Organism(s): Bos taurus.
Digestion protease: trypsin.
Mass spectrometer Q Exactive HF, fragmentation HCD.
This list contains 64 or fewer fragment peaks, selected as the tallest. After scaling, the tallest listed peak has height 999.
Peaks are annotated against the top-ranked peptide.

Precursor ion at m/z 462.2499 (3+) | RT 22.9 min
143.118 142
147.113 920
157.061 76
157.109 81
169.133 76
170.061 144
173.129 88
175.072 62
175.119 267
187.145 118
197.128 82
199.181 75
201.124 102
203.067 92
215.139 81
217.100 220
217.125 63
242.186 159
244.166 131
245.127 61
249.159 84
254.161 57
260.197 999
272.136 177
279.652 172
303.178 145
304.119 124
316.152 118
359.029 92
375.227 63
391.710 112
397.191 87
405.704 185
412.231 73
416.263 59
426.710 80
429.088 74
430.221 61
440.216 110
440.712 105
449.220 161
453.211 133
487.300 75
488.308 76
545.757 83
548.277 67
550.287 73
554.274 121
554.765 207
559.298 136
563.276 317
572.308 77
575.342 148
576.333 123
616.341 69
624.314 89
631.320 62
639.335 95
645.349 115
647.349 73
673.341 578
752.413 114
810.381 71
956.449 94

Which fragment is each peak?
147.113 y1 +K, 260.197 y2 +L, 375.227 y3 +D, 488.308 y4 +L, 575.342 y5 +S, 254.161 b2 +RP, 412.231 b4 +GT, 559.298 b5 +F, 673.341 b6 +N, 405.704 b7 2+ +H, 449.220 b8 2+ +S, 563.276 b10 2+ +LD, 242.186 y2-H2O, 397.191 b7-NH3 2+, 440.216 b8-H2O 2+, 554.274 b10-H2O 2+, 554.765 b10-NH3 2+, 645.349 a6, 173.129 internal SL-CO, 201.124 internal SL, 316.152 internal SLD, 453.211 internal HSLD

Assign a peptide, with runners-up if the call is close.
RPGTFNHSLDLK
Conf.: confident